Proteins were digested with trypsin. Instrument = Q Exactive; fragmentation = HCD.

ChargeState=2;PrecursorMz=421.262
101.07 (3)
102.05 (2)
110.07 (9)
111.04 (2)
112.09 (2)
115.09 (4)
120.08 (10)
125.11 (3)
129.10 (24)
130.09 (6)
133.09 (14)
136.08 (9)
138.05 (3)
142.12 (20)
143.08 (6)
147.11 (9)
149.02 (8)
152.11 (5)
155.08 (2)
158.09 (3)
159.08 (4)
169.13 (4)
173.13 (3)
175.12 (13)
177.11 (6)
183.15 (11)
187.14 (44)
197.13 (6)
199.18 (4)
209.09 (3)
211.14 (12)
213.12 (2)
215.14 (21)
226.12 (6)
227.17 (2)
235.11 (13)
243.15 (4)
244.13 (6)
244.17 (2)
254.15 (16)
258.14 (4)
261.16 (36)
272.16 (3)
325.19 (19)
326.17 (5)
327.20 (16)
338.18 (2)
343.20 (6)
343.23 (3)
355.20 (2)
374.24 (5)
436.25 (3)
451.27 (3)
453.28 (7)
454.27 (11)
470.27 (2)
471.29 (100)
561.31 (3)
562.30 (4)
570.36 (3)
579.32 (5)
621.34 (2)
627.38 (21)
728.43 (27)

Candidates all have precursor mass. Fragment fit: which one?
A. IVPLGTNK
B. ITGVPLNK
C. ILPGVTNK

Option B.

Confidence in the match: 99%
Annotation:
y1-H2O 129.10
y1-NH3 130.09
y1 147.11
internal TG 159.08
internal PL-CO 183.15
a2 187.14
b2-H2O 197.13
internal PL 211.14
b2 215.14
y2-H2O 243.15
y2-NH3 244.13
a3 244.17
b3-H2O 254.15
internal TGV 258.14
y2 261.16
b3 272.16
internal PLN 325.19
internal TGVP 355.20
y3 374.24
y4-H2O 453.28
y4-NH3 454.27
y4 471.29
y5 570.36
y6 627.38
y7 728.43